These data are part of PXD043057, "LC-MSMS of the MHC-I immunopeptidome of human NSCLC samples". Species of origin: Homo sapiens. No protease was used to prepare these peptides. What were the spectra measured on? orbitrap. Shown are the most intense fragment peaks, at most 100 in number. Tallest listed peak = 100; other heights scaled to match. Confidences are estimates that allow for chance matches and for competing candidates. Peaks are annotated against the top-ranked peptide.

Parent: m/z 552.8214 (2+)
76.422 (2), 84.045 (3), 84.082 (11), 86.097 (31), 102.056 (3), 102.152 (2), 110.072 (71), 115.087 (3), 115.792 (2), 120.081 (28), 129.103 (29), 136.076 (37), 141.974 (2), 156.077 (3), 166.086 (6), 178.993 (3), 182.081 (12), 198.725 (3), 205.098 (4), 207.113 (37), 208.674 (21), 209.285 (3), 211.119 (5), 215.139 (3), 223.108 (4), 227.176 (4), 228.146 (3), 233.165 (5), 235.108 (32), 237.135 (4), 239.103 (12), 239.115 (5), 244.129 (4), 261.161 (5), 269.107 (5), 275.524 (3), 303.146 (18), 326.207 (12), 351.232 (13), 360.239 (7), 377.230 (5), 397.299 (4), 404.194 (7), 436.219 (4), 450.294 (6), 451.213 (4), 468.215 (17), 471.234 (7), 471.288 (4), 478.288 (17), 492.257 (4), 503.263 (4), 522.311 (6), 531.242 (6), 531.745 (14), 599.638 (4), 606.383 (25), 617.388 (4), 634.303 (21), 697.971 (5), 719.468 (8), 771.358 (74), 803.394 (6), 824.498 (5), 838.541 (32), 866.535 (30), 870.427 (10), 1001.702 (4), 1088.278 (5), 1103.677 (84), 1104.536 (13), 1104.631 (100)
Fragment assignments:
182.081 y1 +Y
239.103 y2 +G
228.146 b2 +AR
478.288 b4 +HL
606.383 b5 +K
719.468 b6 +L
360.239 b6 2+
866.535 b7 +F
211.119 b2-NH3
351.232 b6-H2O 2+
450.294 a4
838.541 a7
1104.631 parent
84.082 imm. K-NH3
86.097 imm. L/I
110.072 imm. H
120.081 imm. F
136.076 imm. Y
Peptide call: ARHLKLFGY
Match confidence: 0.99
Formula: C53H81N15O11
Monoisotopic mass: 1103.6240 Da
Backbone bonds with an ion: 6 of 8
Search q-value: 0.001
From protein: NAD(P)H-hydrate epimerase (NAXE, Q8NCW5)
Location: 128-136
Measured neutral mass: 1103.628 Da
Probably mixed in: AYVHMVTHF (2+), giving y1 166.086, b2 235.108, y2 303.146, y3 404.194, b4 471.234, y4 503.263, y5 634.303, y6 771.358, y7 870.427